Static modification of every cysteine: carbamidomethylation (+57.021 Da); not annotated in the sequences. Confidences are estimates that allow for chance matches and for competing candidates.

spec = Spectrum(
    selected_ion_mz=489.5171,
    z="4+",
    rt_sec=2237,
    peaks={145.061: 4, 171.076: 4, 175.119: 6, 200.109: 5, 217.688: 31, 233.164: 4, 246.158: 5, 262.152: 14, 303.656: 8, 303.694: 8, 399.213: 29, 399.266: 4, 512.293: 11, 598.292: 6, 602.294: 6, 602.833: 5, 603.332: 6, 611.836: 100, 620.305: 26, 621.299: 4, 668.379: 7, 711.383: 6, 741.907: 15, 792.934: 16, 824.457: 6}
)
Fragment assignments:
  175.12 y1
  262.15 y2
  399.21 y3
  200.11 y3^2+
  512.29 y4
  611.84 y10^2+
  668.38 y11^2+
  741.91 y12^2+
  620.31 b5
  602.83 y10-H2O^2+
  602.29 b5-H2O
  598.29 int PNRET
  711.38 int PNRETL
  603.33 y10-H2O^2+ 13C
Peptide call: KNETFIPNRETLLHSR
Est. probability: 90%
Formula: C85H139N27O26 | Monoisotopic mass: 1954.0385 Da | Precursor error: +0.4 ppm | Source protein: Trk system potassium uptake protein TrkA (IGS65_000920, A0AAX1K2S7) | Protein positions: 181-196 | Taxon: Streptococcus mutans | Measured neutral mass: 1954.039 Da | Order taken from the database: K1-T4, P7-L12

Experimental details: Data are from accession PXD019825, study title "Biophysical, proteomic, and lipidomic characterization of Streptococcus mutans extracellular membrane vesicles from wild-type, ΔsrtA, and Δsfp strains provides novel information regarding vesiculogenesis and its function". Sample species: Streptococcus mutans serotype C. The sample: material: cytoplasmic membrane; medium: Terleckyj defined medium; genotype: wild type. The proteins were cleaved with trypsin. Acquisition instrument: Q Exactive HF.